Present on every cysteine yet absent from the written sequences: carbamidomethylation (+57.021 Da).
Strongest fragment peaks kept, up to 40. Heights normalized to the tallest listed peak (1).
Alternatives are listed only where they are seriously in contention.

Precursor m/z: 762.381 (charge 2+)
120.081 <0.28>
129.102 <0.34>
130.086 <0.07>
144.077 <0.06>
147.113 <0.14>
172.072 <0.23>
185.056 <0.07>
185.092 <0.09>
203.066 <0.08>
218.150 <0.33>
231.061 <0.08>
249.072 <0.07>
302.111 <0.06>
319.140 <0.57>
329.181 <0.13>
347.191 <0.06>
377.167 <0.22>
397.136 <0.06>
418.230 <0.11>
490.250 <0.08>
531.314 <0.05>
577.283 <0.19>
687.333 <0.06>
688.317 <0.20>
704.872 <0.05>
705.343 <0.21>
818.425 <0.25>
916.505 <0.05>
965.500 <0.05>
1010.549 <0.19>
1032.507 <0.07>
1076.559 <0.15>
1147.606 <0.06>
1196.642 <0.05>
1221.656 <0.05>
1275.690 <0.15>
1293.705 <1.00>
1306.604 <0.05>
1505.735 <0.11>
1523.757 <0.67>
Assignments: 129.10 (y(1)-H2O); 130.09 (y(1)-NH3); 147.11 (y(1)); 203.07 (a(2)); 218.15 (y(2)); 231.06 (b(2)); 329.18 (y(3)-H2O); 347.19 (y(3)); 397.14 (b(4)-H2O); 418.23 (y(4)); 531.31 (y(5)); 704.87 (y(13)++); 1010.55 (y(9)); 1196.64 (y(11)); 1275.69 (y(12)-H2O); 1293.71 (y(12)); 1306.60 (b(12)); 1523.76 (p)
Peptide call: DDPSVSKEILAEAK plus a sodium ion in place of a proton (+21.982 Da), site not determined
Probability: 0.90
Source protein: Immunoglobulin G-binding protein A (spa, P38507)
Location: 305-318
Precursor neutral mass: 1522.747 Da

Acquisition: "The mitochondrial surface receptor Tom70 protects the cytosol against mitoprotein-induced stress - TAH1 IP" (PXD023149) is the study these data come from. Organism(s): Saccharomyces cerevisiae. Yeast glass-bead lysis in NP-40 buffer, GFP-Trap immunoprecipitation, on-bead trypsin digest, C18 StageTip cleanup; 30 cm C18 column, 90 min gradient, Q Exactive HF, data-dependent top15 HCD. The sample: material: cell lysate; extract: GFP-Trap immunoprecipitate. The peptides result from digestion with trypsin. The spectra were recorded on Q Exactive HF. Multiply charged fragments may be listed at their singly charged m/z, since the data were charge-deconvoluted.